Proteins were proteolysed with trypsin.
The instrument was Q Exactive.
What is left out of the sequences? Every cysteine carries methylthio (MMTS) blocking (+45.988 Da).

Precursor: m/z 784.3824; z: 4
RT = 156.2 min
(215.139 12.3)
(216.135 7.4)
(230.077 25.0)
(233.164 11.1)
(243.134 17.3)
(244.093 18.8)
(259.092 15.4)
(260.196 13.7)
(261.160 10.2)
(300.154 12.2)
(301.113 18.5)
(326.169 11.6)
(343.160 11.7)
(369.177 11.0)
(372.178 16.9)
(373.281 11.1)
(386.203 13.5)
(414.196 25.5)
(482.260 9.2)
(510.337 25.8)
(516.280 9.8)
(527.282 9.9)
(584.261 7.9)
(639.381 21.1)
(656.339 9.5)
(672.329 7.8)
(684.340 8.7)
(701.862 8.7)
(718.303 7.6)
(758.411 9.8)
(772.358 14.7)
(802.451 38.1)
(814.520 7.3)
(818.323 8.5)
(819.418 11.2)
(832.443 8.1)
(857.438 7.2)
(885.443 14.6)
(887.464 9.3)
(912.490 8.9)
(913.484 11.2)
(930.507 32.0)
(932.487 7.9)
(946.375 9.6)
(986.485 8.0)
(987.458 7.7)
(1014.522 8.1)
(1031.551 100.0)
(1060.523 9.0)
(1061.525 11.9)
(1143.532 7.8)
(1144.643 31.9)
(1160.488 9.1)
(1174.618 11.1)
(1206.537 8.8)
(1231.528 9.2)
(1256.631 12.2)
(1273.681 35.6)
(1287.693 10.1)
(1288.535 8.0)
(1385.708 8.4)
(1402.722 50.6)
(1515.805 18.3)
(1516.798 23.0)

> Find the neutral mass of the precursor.
It is 3133.500 Da, since (m/z − 1.00728) × 4 gives that value.

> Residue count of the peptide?
Residue count: 26.

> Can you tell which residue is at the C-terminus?
Lysine, symbol K.

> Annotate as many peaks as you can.
260.196 [y2 +IK], 373.281 [y3 +L], 510.337 [y4 +H], 639.381 [y5 +E], 802.451 [y6 +Y], 930.507 [y7 +Q], 1031.551 [y8 +T], 516.280 [y8^2+], 1144.643 [y9 +I], 1273.681 [y10 +E], 1402.722 [y11 +E], 701.862 [y11^2+], 1515.805 [y12 +L], 758.411 [y12^2+], 300.154 [b3 +IAD], 414.196 [b4 +N], 527.282 [b5 +I], 857.438 [b8 +SKD], 986.485 [b9 +E], 912.490 [y7-H2O], 913.484 [y7-NH3], 1014.522 [y8-NH3], 1256.631 [y10-NH3], 1385.708 [y11-NH3], 887.464 [y14-NH3^2+], 386.203 [a4], 215.139 [internal-IT], 216.135 [internal-SK], 230.077 [internal-DN], 233.164 [internal-FL-CO], 243.134 [internal-LE], 244.093 [internal-EN], 259.092 [internal-EE], 261.160 [internal-FL], 301.113 [internal-ADN], 343.160 [internal-DNI], 372.178 [internal-LEE], 1516.798 [y12 isotope]

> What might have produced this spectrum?
IADNISKDENEDQFLEEITQYEHLIK
Match probability: 0.99

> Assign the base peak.
m/z 1031.551 corresponds to y8, i.e. the last 8 residues (TQYEHLIK), charge 1+.